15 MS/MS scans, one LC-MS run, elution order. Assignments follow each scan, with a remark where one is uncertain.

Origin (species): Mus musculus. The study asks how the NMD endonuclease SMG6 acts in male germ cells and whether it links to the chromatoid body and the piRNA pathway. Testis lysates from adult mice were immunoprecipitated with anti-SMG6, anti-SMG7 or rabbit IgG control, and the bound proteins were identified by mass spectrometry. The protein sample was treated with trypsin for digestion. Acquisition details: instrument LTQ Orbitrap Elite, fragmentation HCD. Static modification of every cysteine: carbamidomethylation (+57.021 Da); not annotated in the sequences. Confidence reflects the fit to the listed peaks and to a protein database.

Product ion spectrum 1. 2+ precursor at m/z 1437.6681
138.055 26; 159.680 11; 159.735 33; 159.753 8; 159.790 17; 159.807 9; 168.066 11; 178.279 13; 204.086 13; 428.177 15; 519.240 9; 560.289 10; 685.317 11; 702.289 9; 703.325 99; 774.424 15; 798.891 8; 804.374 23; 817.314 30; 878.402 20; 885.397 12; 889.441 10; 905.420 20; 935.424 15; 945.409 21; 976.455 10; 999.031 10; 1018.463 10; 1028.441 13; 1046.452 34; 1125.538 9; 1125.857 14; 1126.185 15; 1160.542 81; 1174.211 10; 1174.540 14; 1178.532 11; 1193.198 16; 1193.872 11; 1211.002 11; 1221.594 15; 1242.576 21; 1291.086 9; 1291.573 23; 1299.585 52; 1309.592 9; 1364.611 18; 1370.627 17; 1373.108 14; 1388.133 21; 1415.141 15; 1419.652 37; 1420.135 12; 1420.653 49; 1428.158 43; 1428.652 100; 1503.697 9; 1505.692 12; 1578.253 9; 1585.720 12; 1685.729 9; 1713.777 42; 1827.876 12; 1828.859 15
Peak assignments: none
Sequences that fit: no peptide assigned

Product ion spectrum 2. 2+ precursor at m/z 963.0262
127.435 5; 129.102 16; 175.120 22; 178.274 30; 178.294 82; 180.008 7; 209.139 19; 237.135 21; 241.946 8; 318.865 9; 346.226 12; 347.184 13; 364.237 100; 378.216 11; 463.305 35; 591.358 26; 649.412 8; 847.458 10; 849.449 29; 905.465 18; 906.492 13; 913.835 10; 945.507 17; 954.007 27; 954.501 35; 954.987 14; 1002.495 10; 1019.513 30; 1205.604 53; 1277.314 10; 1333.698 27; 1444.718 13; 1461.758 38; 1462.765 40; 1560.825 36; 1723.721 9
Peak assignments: y1 +R = 175.120 | y8 = 905.465 | y9 +N = 1019.513 | y10 +W = 1205.604 | y12 +QK = 1461.758 | y13 +V = 1560.825 | y14^2+ +H = 849.449 | b3 +LIH = 364.237 | b4 +V = 463.305 | b5 +Q = 591.358 | b11 = 1333.698 | y9-NH3 = 1002.495 | y12-NH3 = 1444.718 | b3-H2O = 346.226 | p-NH3^2+ = 954.007 | internal HV-CO = 209.139 | internal HV = 237.135 | p-NH3^2+ M+1 = 954.501 | y12 M+1 = 1462.765
Sequences that fit:
- LIHVQKWNGQETTLTR isolated at M+1 - high, 99%

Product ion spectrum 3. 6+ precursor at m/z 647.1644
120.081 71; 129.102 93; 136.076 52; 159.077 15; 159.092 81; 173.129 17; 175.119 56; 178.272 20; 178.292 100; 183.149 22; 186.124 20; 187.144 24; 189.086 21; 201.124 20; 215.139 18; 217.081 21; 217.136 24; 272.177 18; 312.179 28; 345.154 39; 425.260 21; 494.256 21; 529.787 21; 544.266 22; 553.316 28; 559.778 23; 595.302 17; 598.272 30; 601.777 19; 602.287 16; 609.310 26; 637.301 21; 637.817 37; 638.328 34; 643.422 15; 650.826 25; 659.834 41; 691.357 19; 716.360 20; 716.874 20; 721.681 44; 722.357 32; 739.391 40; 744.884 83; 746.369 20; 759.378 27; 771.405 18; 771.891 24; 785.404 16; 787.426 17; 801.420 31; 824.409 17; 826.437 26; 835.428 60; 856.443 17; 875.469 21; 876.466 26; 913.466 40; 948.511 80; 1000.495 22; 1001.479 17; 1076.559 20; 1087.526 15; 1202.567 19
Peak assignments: y1 +R = 175.119 | y2 +H = 312.179 | y3 +L = 425.260 | y4 +Q = 553.316 | y5 +W = 739.391 | y6 +S = 826.437 | y7 +S = 913.466 | y8 +S = 1000.495 | y9 +S = 1087.526 | y9^2+ = 544.266 | y10 +D = 1202.567 | y10^2+ = 601.777 | y11^2+ +A = 637.301 | y15^2+ = 824.409 | y20^3+ = 721.681 | y21^3+ +L = 759.378 | b2 +GK = 186.124 | b9^2+ = 494.256 | b10^2+ +M = 559.778 | b11^2+ +V = 609.310 | b12^2+ +T = 659.834 | b14^2+ +LG = 744.884 | b15^2+ +L = 801.420 | b12-H2O^2+ = 650.826 | internal VT-CO = 173.129 | internal TL-CO = 187.144 | internal VT = 201.124 | internal TL = 215.139 | F immonium = 120.081 | W immonium = 159.092
Sequences that fit:
- GKEFSGRPQMVTLGLLSDQGKGVAFADSSSSWQLHR isolated at M+1 - high, 98%

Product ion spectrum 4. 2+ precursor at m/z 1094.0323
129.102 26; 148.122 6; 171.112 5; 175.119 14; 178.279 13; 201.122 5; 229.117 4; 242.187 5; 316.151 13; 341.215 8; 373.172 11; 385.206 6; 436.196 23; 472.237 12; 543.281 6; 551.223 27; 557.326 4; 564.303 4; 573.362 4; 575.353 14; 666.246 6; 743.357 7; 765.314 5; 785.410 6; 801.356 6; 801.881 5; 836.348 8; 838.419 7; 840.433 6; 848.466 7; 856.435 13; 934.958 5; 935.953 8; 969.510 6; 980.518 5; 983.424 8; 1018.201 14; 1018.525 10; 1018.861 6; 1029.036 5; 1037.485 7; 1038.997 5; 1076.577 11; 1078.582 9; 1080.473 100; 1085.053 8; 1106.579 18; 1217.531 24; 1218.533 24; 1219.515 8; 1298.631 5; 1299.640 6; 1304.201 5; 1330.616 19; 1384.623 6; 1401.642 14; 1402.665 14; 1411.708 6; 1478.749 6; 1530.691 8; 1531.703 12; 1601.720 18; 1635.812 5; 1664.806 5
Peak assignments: y1 +R = 175.119 | y3 +TC = 436.196 | y4 +D = 551.223 | y5 +D = 666.246 | y6 +V = 765.314 | y7 +A = 836.348 | y8 +F = 983.424 | y9 +P = 1080.473 | y10 +H = 1217.531 | y11 +L = 1330.616 | y12 +A = 1401.642 | y13 +E = 1530.691 | y14 +A = 1601.720 | y14^2+ = 801.356 | y17^2+ +LGV = 935.953 | b2 +IS = 201.122 | b3 +D = 316.151 | b8 = 785.410 | b9 +A = 856.435 | b10 +L = 969.510 | b11 +H = 1106.579 | b16 = 1635.812 | y12-NH3 = 1384.623 | b9-H2O = 838.419 | a11 = 1078.582 | internal LG = 171.112 | internal DL = 229.117 | internal LGVA = 341.215 | internal SDLG = 373.172 | internal DLGV = 385.206 | y10 M+1 = 1218.533 | y13 M+1 = 1531.703
Sequences that fit:
- ISDLGVAEALHPFAVDDTCR isolated at M+1 - high, 99%

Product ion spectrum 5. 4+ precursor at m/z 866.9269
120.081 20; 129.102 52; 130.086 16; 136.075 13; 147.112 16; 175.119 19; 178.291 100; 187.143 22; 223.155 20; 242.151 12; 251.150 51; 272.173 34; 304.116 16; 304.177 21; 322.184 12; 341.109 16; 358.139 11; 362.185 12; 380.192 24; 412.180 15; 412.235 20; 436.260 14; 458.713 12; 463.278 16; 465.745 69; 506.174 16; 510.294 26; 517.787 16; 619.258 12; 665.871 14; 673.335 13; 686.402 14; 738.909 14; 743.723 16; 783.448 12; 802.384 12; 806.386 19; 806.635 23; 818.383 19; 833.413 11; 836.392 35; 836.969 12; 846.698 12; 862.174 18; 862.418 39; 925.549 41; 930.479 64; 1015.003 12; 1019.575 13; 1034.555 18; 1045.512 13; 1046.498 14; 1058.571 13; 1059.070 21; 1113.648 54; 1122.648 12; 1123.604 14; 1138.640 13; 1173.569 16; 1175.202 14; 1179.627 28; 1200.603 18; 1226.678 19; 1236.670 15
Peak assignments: y1 +K = 147.112 | y7 = 930.479 | y7^2+ = 465.745 | y8 +D = 1045.512 | y9 +Q = 1173.569 | y21^2+ = 1200.603 | b3 +ELH = 380.192 | b7 = 836.392 | y1-H2O = 129.102 | y1-NH3 = 130.086 | b3-H2O = 362.185 | b7-H2O = 818.383 | b8-NH3^2+ = 458.713 | p-H2O^4+ = 862.174 | p-NH3^4+ = 862.418 | internal AGL = 242.151
Sequences that fit:
- ELHLNDNPMGDAGLKLLCEGLQDPQCRLEK isolated at M+1 - low, 60%

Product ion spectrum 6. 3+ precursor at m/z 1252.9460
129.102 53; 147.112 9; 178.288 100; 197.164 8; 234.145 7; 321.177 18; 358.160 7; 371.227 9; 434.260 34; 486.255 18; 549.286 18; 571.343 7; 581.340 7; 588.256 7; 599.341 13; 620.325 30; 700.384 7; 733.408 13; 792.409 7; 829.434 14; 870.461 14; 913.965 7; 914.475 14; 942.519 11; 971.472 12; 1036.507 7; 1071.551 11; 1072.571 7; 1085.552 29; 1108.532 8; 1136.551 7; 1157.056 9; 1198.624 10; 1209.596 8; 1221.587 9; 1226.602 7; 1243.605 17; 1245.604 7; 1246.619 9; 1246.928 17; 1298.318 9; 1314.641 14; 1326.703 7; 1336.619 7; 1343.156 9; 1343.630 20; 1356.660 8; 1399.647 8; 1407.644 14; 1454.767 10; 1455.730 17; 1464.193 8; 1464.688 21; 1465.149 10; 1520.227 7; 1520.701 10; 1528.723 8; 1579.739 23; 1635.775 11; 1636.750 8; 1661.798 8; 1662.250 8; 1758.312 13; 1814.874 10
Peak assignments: y1 +K = 147.112 | y2 +S = 234.145 | y3 +S = 321.177 | y4 +L = 434.260 | y5 +D = 549.286 | y6 +A = 620.325 | y7 +I = 733.408 | y8 +H = 870.461 | y10 +SQ = 1085.552 | y11 +I = 1198.624 | y12 +Q = 1326.703 | y13 +E = 1455.730 | y14^2+ +K = 792.409 | y16^2+ +NE = 913.965 | y17^2+ +D = 971.472 | y20^2+ +ELE = 1157.056 | y21^2+ +E = 1221.587 | y23^2+ +GW = 1343.156 | y24^2+ +E = 1407.644 | y25^2+ +L = 1464.193 | y26^2+ +E = 1528.723 | y28^2+ +LT = 1635.775 | b3 +KIE = 371.227 | b4 +D = 486.255 | b5 +L = 599.341 | b6 +T = 700.384 | b7 +E = 829.434 | b8 +L = 942.519 | b9 +E = 1071.551 | b11 +GW = 1314.641 | b15 = 1814.874 | b28^2+ = 1661.798 | y1-H2O = 129.102 | y26-NH3^2+ = 1520.227 | b5-H2O = 581.340 | a5 = 571.343 | p-H2O^3+ = 1246.619 | p-NH3^3+ = 1246.928 | internal IED = 358.160 | y25^2+ M+1 = 1464.688
Sequences that fit:
- KIEDLTELEGWEELEDNEKEQISQHIADLSSK isolated at M+1 - high, 99%

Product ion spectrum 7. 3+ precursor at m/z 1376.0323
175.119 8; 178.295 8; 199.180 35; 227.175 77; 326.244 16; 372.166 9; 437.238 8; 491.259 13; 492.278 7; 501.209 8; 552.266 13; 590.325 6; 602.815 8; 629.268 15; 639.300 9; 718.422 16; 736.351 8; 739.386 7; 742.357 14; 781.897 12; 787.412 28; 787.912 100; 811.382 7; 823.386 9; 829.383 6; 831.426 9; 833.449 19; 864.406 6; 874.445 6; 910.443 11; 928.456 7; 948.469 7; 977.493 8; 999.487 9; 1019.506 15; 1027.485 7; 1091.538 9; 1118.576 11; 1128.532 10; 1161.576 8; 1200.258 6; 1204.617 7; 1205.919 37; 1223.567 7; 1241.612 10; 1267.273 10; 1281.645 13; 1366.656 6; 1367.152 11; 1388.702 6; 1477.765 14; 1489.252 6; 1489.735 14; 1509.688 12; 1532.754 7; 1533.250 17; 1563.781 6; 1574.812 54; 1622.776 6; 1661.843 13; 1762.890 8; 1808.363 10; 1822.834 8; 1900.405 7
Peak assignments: y1 +R = 175.119 | y4 +STQ = 491.259 | y5 +V = 590.325 | y6 +K = 718.422 | y7 +D = 833.449 | y8 +D = 948.469 | y9 +A = 1019.506 | y10 +V = 1118.576 | y11 +Y = 1281.645 | y13 +PV = 1477.765 | y13^2+ = 739.386 | y14 +P = 1574.812 | y14^2+ = 787.912 | y15 +S = 1661.843 | y15^2+ = 831.426 | y16 +T = 1762.890 | y18^2+ +CM = 1027.485 | y26^2+ = 1489.252 | y27^2+ +S = 1532.754 | y32^2+ = 1808.363 | y34^2+ +PS = 1900.405 | b2 +IL = 227.175 | b3 +V = 326.244 | a2 = 199.180 | internal PPIE = 437.238 | internal PSPPI = 492.278 | internal PPIED = 552.266 | internal PPIEDS = 639.300 | y27^2+ M+1 = 1533.250
Sequences that fit:
- ILVPSPPIEDSPQINIMNICMTSPPVYVADDKVSTQR isolated at M+1 - high, 98%

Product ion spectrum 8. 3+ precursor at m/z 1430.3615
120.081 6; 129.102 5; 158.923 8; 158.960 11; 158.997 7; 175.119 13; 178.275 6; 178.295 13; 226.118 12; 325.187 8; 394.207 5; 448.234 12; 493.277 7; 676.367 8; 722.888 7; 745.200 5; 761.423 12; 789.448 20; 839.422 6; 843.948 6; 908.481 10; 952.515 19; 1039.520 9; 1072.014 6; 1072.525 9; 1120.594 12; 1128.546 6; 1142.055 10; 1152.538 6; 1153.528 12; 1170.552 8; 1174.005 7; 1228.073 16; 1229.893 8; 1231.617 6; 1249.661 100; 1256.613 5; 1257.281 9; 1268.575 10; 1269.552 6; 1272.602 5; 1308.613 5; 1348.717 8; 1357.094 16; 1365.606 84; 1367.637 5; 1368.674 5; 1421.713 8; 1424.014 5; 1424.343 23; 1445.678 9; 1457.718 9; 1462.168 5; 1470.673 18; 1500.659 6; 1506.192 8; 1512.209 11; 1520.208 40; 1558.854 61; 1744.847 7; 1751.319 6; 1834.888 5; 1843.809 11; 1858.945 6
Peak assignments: y1 +R = 175.119 | y7 = 761.423 | y8 +F = 908.481 | y9 +M = 1039.520 | y11 +PL = 1249.661 | y12 +V = 1348.717 | y14 +PL = 1558.854 | y19^2+ = 1072.014 | y22^2+ +LQC = 1272.602 | b14 = 1445.678 | b17 +ISV = 1744.847 | b21^2+ = 1142.055 | b22^2+ +G = 1170.552 | b23^2+ +D = 1228.073 | b25^2+ +CD = 1365.606 | b27^2+ +PL = 1470.673 | b28^2+ +V = 1520.208 | y13-NH3^2+ = 722.888 | b25-NH3^2+ = 1357.094 | b27-NH3^2+ = 1462.168 | p-H2O^3+ = 1424.014 | p-NH3^3+ = 1424.343 | internal PIN = 325.187 | F immonium = 120.081
Sequences that fit:
- ASFSQGPINSANRDISVLQCHGDCDPLVPLMFGSLTVER isolated at M+1 - fairly high, 90%

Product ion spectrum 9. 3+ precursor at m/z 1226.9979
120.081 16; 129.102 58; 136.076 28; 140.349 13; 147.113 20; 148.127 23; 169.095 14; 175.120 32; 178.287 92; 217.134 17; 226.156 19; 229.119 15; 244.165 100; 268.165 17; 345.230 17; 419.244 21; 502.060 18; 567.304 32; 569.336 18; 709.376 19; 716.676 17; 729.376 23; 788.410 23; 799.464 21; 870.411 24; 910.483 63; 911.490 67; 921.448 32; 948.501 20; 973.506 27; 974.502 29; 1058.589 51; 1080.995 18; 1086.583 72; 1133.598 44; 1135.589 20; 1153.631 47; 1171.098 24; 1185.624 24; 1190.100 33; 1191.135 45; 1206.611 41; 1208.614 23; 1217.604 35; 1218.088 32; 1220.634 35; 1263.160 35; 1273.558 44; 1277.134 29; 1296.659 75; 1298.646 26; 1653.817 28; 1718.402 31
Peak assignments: y1 +K = 147.113 | y2 +P = 244.165 | y7 = 799.464 | y10 +PEK = 1153.631 | y22^2+ = 1191.135 | b6 = 709.376 | b8 +PD = 921.448 | b10 +VL = 1133.598 | b10^2+ = 567.304 | b11 +Y = 1296.659 | y1-H2O = 129.102 | y2-H2O = 226.156 | b7-H2O = 788.410 | b18-NH3^2+ = 974.502 | p-NH3^3+ = 1220.634 | F immonium = 120.081 | Y immonium = 136.076
Sequences that fit:
- TLSHRNPDVLYPSLNIGSFDLAIPEKIDDLVPK isolated at M+2 - low, 60%
- TLSHRNPDVLYPSLN[Deamidated]IGSFDLAIPEKIDDLVPK isolated at M+1 - very low, 30%

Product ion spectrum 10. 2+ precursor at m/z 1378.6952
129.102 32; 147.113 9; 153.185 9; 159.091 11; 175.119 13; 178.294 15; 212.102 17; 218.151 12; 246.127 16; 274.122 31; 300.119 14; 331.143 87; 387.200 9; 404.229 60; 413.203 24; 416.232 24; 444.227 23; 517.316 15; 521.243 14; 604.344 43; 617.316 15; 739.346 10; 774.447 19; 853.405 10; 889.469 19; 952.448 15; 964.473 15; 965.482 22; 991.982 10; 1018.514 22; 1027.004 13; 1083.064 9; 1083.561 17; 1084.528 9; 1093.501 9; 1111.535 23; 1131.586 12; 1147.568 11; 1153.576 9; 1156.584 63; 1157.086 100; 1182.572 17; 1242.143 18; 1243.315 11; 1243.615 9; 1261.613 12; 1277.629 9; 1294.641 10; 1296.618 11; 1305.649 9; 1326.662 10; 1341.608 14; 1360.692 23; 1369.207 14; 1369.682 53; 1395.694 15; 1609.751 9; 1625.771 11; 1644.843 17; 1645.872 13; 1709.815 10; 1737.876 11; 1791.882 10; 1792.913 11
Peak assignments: y1 +K = 147.113 | y2 +A = 218.151 | y3 +W = 404.229 | y4 +L = 517.316 | y5 +S = 604.344 | y7 +AV = 774.447 | y8 +D = 889.469 | y9 +E = 1018.514 | y10 +I = 1131.586 | y15 = 1645.872 | y16 +F = 1792.913 | y17^2+ +H = 965.482 | y21^2+ = 1157.086 | y23^2+ +GI = 1242.143 | b2 +CL = 274.122 | b3 +G = 331.143 | b4 +I = 444.227 | b9 = 964.473 | b10 +F = 1111.535 | b11 +A = 1182.572 | b12 +N = 1296.618 | b13 +V = 1395.694 | b15 +TQ[Deamidated] = 1625.771 | b18^2+ +IED = 991.982 | b24^2+ = 1305.649 | y1-H2O = 129.102 | y3-NH3 = 387.200 | y11-NH3 = 1243.615 | b7-NH3 = 739.346 | b23-NH3^2+ = 1261.613 | a2 = 246.127 | a4 = 416.232 | p-H2O^2+ = 1369.682 | internal PN = 212.102 | internal PNTAH = 521.243 | W immonium = 159.091
Sequences that fit:
- CLGIPNTAHFANVTQ[Deamidated]IEDAVSLWAK - low, 55%
- CLGIPNTAHFANVTQIEDAVSLWAK isolated at M+1 - low, 40%

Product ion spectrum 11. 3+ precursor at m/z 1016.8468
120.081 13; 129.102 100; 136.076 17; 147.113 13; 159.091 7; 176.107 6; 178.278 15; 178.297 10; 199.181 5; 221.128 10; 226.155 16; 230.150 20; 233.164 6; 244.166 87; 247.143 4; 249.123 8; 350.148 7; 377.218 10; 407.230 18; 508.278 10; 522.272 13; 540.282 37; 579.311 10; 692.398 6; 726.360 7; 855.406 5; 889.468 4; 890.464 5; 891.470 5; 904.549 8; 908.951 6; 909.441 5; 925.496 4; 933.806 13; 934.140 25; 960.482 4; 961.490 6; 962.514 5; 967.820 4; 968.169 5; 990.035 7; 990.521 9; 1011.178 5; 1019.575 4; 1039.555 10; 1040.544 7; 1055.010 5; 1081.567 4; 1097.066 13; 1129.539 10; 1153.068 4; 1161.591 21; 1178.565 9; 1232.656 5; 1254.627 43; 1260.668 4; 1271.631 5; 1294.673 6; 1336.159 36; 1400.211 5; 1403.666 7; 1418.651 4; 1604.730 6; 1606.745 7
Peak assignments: y1 +K = 147.113 | y2 +P = 244.166 | y3 +Y = 407.230 | y4 +T = 508.278 | y5 +A = 579.311 | y6 +I = 692.398 | y8 +LV = 904.549 | y9 +D = 1019.575 | y16^2+ = 925.496 | y18^2+ +VE = 1039.555 | y19^2+ +D = 1097.066 | y20^2+ +E = 1161.591 | y21^2+ +W = 1254.627 | y22^2+ +Y = 1336.159 | y23^2+ +K = 1400.211 | y23^3+ = 933.806 | b2 +FT = 249.123 | b3 +K = 377.218 | b4 +Y = 540.282 | b5 +W = 726.360 | b6 +E = 855.406 | b19^2+ = 1178.565 | y1-H2O = 129.102 | y2-H2O = 226.155 | y20-NH3^2+ = 1153.068 | b4-H2O = 522.272 | a2 = 221.128 | internal TK = 230.150 | internal YW = 350.148 | F immonium = 120.081 | Y immonium = 136.076 | W immonium = 159.091 | y23^3+ M+1 = 934.140
Sequences that fit:
- FTKYWEDVEMFLARPDDLVIATYPK isolated at M+1 - high, 99%

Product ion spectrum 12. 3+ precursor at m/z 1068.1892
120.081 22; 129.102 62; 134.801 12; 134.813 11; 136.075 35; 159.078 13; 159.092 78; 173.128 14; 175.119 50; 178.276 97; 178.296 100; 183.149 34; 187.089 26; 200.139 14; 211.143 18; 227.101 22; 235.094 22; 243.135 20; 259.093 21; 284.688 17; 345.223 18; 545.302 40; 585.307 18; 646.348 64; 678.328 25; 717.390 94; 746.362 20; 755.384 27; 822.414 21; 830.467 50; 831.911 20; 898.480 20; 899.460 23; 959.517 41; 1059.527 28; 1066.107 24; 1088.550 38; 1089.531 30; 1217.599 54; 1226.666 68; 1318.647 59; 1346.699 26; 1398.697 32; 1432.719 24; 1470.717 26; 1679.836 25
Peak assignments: y1 +R = 175.119 | y3 +AV = 345.223 | y5 +AE = 545.302 | y6 +T = 646.348 | y7 +A = 717.390 | y8 +L = 830.467 | y9 +E = 959.517 | y10 +E = 1088.550 | y11 +E = 1217.599 | y12 +T = 1318.647 | a2 = 235.094 | internal PASQFF = 678.328 | F immonium = 120.081
Sequences that fit:
- MMPASQFFKGSASSALELTEEELATAEAVR isolated at M+1 - fairly high, 90%

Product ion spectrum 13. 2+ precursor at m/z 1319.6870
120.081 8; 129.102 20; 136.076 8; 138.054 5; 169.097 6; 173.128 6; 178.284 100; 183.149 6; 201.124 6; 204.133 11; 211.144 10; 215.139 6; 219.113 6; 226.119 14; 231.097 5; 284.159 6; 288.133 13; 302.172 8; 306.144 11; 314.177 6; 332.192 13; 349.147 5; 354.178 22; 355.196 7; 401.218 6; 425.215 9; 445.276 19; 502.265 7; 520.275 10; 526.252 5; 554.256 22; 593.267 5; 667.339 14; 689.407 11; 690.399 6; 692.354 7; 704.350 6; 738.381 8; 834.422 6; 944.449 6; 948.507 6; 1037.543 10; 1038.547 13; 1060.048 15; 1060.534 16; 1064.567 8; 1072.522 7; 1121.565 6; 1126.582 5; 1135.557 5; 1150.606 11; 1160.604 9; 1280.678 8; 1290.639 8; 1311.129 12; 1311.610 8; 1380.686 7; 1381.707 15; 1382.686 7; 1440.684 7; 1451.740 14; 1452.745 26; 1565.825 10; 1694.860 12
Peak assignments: y2 +GK = 204.133 | y3 +Q = 332.192 | y4 +L = 445.276 | y6 +MI = 689.407 | y9 +GYQ[Deamidated] = 1038.547 | y11 +EL = 1280.678 | y12 +T = 1381.707 | y13 +A = 1452.745 | y14 +I = 1565.825 | y15 +E = 1694.860 | y19^2+ = 1060.048 | b2 +AF = 219.113 | b3 +S = 306.144 | b5 +LT = 520.275 | y1-H2O = 129.102 | b3-H2O = 288.133 | b4-H2O = 401.218 | b5-H2O = 502.265 | internal SLT-H2O = 284.159 | internal SLT = 302.172 | internal PQQ = 354.178 | internal PQQA = 425.215 | internal PQQAE = 554.256 | internal PQQAEI = 667.339 | F immonium = 120.081 | Y immonium = 136.076
Sequences that fit:
- AFSLTPQQAEIATELGYQ[Deamidated]MILQGK - low, 55%
- AFSLTPQQAEIATELGYQMILQGK isolated at M+1 - very low, 35%

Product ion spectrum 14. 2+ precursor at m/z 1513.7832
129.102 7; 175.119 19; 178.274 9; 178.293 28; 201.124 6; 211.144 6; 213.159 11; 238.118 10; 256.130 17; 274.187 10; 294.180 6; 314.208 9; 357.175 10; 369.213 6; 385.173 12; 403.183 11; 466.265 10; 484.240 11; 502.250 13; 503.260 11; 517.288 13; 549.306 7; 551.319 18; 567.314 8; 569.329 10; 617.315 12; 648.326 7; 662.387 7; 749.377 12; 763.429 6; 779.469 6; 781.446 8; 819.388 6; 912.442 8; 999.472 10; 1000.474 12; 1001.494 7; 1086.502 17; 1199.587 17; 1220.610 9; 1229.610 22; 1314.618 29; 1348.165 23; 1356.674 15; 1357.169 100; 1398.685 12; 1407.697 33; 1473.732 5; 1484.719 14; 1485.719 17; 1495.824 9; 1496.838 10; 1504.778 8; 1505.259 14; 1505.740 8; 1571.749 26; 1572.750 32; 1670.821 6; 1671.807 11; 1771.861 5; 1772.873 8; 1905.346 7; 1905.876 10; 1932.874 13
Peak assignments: y1 +R = 175.119 | b3 +EVQ = 357.175 | b5 +VI = 569.329 | y14-H2O = 1670.821 | y14-NH3 = 1671.807 | y21-NH3^2+ = 1220.610 | b5-H2O = 551.319 | a2 = 201.124 | p-NH3^2+ = 1504.778
Sequences that fit:
- EVQVIPWVLADSNFVWSPSQRLDPSR isolated at M+1 - low, 50%

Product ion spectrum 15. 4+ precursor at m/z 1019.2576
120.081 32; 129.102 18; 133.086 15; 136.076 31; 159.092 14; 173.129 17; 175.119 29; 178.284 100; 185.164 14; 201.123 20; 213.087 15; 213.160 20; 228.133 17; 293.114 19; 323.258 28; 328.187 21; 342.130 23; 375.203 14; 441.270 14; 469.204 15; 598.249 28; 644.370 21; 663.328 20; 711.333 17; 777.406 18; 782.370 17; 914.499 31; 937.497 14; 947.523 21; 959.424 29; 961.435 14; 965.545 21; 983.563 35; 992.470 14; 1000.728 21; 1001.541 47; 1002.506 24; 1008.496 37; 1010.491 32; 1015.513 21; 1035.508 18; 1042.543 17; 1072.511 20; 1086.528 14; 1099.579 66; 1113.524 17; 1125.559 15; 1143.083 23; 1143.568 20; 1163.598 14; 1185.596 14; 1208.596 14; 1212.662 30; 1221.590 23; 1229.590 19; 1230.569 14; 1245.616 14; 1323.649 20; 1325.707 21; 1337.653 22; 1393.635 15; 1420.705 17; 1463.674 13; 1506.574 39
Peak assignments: y1 +R = 175.119 | y6 = 644.370 | y9 +GNV = 914.499 | y11 +GQ = 1099.579 | y12 +L = 1212.662 | b4 = 375.203 | b9 = 1008.496 | internal LDV = 328.187 | internal PENQ = 469.204 | F immonium = 120.081 | Y immonium = 136.076 | W immonium = 159.092
Sequences that fit:
- AFVGWYNGLPENQELAPDLSCDTAVILGQGNVALDVAR isolated at M+1 - low, 50%
- AFVGWYNGLPEN[Deamidated]QELAPDLSCDTAVILGQGNVALDVAR - very low, 5%